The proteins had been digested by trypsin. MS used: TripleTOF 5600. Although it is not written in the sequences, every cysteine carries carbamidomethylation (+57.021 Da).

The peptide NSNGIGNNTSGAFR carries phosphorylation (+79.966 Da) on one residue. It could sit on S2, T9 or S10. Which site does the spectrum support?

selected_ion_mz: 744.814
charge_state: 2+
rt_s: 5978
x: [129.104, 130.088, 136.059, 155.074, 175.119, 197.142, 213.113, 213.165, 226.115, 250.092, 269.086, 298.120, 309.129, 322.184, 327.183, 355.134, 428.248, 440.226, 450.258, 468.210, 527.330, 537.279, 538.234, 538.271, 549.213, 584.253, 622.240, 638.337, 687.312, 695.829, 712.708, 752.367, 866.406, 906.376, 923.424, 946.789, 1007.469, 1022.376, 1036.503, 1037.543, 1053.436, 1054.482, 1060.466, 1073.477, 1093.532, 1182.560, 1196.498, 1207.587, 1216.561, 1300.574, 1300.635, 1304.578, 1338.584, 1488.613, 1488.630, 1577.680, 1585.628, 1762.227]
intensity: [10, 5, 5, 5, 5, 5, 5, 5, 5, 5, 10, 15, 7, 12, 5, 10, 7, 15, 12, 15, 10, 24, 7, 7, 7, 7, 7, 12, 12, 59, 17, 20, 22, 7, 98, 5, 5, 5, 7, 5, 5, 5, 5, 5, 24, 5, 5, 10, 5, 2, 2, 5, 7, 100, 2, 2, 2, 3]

Looking at y8 at 866.406, y9 at 923.424 and y11 at 1093.532, the match is with S2, not with T9. The fragment evidence, y5 at 537.279, y9 at 923.424 and y11 at 1093.532, agrees with S2 but not with S10. Result: site S2, NS[+79.9663]NGIGNNTSGAFR.

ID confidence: very high
Ion assignments: 175.119 y1, 322.184 y2, 537.279 y5, 638.337 y6, 752.367 y7, 866.406 y8, 923.424 y9, 1036.503 y10, 1093.532 y11, 1207.587 y12, 538.271 y11-H2O++, 298.120 b3-H3PO4, 355.134 b4-H3PO4, 1022.376 b10-NH3, 695.829 parent-H3PO4++, 1488.613 parent